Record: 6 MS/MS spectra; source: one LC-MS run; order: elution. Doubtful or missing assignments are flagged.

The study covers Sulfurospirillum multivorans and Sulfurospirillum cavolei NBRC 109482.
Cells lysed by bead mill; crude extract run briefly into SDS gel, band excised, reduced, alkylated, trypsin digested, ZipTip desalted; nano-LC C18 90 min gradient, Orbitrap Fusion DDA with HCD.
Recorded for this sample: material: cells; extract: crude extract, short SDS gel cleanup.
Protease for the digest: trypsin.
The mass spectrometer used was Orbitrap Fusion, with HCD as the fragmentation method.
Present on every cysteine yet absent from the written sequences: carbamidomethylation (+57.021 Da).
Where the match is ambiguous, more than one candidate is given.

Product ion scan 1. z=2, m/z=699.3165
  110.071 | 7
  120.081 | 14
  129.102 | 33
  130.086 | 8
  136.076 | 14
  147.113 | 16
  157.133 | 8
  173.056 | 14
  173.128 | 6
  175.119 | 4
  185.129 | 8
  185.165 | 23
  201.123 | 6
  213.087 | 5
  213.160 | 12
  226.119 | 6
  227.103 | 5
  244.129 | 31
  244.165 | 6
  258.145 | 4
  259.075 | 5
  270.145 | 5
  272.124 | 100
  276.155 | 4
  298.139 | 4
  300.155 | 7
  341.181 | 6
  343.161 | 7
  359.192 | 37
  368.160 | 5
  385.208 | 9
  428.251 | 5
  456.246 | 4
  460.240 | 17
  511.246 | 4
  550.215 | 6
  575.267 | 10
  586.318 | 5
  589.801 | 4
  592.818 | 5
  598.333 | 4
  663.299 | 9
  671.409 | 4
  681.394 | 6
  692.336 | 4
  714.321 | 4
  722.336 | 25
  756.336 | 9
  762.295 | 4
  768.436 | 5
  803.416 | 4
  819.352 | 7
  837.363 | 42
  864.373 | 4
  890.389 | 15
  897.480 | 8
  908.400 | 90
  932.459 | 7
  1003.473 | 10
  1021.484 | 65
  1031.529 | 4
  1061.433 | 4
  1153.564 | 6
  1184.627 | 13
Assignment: not identified

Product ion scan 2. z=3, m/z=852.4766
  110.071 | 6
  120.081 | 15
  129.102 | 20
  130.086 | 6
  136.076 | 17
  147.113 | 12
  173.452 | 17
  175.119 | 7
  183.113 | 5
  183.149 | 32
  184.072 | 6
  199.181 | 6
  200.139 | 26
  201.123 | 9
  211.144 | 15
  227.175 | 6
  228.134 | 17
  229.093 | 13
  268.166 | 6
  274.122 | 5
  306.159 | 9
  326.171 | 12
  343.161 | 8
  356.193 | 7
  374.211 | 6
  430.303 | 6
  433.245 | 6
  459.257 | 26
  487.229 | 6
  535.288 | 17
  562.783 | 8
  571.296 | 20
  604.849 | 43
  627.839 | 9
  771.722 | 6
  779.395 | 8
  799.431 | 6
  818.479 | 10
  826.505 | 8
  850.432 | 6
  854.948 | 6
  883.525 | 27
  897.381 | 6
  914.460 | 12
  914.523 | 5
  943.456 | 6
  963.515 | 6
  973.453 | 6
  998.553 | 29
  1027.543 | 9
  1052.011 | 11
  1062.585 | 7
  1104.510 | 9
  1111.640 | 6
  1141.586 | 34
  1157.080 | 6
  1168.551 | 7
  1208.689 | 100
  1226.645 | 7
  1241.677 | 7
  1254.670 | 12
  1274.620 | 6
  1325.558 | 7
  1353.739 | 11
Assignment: no reliable match

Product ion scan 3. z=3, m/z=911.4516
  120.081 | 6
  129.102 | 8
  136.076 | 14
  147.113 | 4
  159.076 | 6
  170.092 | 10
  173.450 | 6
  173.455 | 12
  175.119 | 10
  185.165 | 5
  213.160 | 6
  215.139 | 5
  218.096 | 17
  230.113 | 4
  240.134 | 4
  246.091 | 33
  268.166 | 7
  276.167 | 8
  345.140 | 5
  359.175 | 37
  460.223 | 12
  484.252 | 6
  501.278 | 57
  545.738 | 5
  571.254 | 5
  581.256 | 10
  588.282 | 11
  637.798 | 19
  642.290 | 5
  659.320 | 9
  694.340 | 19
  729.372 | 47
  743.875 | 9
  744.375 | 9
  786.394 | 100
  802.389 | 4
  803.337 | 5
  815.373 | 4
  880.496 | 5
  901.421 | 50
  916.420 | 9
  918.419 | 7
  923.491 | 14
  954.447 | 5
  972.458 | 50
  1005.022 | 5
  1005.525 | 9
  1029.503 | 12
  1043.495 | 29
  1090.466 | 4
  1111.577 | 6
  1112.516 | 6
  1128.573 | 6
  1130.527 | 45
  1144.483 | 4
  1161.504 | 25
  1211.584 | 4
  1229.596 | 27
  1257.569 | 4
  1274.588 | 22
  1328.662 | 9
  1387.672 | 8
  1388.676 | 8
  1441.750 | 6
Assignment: unidentified

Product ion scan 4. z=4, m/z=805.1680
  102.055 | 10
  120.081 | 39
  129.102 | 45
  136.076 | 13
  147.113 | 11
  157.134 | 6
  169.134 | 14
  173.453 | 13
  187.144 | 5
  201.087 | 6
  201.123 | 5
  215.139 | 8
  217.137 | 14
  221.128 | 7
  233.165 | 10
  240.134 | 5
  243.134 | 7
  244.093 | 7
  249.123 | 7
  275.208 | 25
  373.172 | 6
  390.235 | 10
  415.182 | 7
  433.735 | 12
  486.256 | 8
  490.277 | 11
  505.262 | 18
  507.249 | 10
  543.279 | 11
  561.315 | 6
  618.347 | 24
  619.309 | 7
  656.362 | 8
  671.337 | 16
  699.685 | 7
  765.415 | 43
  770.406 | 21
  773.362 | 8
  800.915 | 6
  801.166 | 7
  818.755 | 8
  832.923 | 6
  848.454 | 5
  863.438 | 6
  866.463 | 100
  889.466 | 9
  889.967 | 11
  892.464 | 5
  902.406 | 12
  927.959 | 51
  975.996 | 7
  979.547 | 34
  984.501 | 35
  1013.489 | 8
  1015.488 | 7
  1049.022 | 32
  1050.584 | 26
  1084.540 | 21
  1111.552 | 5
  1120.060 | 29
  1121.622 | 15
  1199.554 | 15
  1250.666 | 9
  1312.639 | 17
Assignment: unassigned

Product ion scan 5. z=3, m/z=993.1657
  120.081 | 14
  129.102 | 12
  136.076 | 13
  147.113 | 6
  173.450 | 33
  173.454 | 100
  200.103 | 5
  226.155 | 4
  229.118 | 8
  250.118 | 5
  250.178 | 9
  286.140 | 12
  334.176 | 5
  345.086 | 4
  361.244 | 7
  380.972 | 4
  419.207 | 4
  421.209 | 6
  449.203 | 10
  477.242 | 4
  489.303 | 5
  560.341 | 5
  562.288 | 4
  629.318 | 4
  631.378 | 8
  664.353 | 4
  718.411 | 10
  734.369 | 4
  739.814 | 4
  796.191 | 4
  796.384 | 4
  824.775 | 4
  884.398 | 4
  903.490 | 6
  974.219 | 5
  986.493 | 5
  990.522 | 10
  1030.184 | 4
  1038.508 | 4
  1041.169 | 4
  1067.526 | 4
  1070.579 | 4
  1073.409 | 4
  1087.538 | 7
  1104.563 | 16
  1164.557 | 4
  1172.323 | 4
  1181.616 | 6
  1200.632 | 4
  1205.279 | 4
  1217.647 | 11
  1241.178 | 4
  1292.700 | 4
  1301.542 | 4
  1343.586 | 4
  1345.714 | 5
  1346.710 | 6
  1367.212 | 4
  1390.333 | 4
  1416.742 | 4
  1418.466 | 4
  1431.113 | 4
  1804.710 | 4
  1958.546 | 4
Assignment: unassigned

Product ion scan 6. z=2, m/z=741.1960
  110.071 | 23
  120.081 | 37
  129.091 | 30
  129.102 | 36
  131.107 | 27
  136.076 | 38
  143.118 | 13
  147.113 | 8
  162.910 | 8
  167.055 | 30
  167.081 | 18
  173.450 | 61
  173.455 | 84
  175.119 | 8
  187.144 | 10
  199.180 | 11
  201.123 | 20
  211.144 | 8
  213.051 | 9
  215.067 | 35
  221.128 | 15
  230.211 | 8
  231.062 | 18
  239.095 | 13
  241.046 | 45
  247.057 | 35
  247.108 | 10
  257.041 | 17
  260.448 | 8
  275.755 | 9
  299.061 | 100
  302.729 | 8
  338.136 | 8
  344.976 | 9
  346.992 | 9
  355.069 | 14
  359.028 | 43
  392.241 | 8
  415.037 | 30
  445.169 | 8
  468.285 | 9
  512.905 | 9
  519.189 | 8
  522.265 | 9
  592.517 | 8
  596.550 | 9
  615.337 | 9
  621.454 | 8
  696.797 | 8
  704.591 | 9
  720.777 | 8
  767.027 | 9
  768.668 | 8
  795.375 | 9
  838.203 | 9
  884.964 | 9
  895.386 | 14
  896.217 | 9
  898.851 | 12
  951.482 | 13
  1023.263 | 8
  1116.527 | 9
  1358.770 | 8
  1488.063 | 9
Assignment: not identified